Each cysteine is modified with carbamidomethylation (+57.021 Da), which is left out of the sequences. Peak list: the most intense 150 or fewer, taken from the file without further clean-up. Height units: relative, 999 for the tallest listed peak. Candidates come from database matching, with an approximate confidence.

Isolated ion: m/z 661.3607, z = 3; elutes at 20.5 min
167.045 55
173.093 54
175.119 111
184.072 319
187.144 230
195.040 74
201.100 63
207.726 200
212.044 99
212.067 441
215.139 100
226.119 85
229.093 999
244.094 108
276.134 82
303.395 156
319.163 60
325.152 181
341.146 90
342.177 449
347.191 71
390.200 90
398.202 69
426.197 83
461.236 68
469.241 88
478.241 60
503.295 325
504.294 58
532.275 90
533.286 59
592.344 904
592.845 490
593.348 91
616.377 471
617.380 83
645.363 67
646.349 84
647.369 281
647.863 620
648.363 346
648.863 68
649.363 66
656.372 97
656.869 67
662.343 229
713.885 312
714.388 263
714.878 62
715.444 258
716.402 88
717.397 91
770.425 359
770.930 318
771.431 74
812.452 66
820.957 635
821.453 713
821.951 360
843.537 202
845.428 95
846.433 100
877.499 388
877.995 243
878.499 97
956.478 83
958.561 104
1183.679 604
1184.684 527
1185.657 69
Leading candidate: NNLTLDQPQDKVISGIAR
Assignment confidence: near certain, 99%
PTMs: none
Monoisotopic mass: 1981.0593 Da
Error: +0.5 ppm
Explained intensity: 83%
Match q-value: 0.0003
Organism: Homo sapiens
Residues whose order the peaks leave open: P8-Q9, S14-A17
Peak labels: 175.119 y(1), 503.295 y(5), 616.377 y(6), 715.444 y(7), 843.537 y(8), 958.561 y(9), 1183.679 y(11), 592.344 y(11)^2, 656.372 y(12)^2, 713.885 y(13)^2, 770.425 y(14)^2, 820.957 y(15)^2, 877.499 y(16)^2, 229.093 b(2), 342.177 b(3), 647.369 y(12)-18^2, 647.863 y(12)-17^2, 212.067 b(2)-17, 325.152 b(3)-17, 426.197 b(4)-17, 201.100 a(2), 187.144 internal-LT-28, 215.139 internal-LT, 226.119 internal-QP, 244.094 internal-DQ, 341.146 internal-DQP, 469.241 internal-PQDK, 504.294 y(5) iso1, 592.845 y(11)^2 iso1, 593.348 y(11)^2 iso2, 617.380 y(6) iso1, 648.363 y(12)-17^2 iso1, 648.863 y(12)-17^2 iso2, 649.363 y(12)-17^2 iso3, 656.869 y(12)^2 iso1, 714.388 y(13)^2 iso1, 770.930 y(14)^2 iso1, 771.431 y(14)^2 iso2, 821.453 y(15)^2 iso1, 821.951 y(15)^2 iso2, 877.995 y(16)^2 iso1, 878.499 y(16)^2 iso2, 1184.684 y(11) iso1

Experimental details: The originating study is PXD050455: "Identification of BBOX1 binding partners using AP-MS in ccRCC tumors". The sample material stems from Homo sapiens. Protein cleavage by trypsin. Tandem mass spectra were obtained on Q Exactive HF by means of HCD fragmentation.